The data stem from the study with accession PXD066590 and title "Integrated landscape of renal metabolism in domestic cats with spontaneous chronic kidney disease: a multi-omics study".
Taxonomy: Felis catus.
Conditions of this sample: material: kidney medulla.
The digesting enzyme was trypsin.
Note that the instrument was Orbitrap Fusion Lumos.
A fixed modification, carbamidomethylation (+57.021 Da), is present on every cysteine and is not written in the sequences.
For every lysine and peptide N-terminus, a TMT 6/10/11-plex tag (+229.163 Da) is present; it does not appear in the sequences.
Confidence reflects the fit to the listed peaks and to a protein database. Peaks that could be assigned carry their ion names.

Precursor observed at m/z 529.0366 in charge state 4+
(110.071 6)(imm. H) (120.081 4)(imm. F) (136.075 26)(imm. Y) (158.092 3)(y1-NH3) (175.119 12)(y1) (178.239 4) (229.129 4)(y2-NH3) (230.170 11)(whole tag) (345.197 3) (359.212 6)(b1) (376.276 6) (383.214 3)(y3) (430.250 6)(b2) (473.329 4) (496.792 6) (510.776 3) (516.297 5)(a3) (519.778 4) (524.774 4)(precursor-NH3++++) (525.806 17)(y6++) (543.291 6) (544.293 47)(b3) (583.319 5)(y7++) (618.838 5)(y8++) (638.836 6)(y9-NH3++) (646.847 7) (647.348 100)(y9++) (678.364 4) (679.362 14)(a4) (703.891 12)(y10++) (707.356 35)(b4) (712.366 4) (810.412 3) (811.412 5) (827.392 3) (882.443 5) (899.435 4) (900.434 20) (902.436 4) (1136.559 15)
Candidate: EANYIGADKYFHAR
How sure: 0.99
Chemical formula: C91[13C]8H147N23[15N]2O26 | Precursor error: +0.7 ppm | Explained intensity: 75% | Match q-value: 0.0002